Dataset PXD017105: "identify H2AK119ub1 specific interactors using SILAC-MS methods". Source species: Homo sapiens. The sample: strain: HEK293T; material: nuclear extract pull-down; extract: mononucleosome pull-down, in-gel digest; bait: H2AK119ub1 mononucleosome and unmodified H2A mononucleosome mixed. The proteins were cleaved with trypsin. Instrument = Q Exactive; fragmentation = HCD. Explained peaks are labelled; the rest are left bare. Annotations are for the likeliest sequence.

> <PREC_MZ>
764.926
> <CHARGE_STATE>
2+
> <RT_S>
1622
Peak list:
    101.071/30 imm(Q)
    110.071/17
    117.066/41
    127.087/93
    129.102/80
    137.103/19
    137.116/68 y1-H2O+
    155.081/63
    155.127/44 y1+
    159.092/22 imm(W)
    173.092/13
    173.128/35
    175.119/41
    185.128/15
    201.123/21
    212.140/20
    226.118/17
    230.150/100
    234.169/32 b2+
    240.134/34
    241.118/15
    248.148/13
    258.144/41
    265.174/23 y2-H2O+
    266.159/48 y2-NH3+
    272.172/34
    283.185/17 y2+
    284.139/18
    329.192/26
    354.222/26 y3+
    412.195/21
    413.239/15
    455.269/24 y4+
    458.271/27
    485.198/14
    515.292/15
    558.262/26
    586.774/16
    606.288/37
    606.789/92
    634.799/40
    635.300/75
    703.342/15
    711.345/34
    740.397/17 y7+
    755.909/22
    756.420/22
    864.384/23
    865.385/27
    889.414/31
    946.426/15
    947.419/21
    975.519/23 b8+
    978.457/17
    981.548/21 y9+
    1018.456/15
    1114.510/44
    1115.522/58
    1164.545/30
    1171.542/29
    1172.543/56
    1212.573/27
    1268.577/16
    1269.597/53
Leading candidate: K(+8)PWQLQGEVTAQK(+8)
Reliability: almost certain, 99%
Molecular formula: C56[13C]12H109N15[15N]4O20 | Calculated mass: 1527.8380 Da | Matched intensity: 19% | From protein: U3 small nucleolar ribonucleoprotein protein MPP10 (MPHOSPH10, O00566) | Position in protein: 382-394 | Protein's organism: Homo sapiens | Precursor neutral mass: 1527.837 Da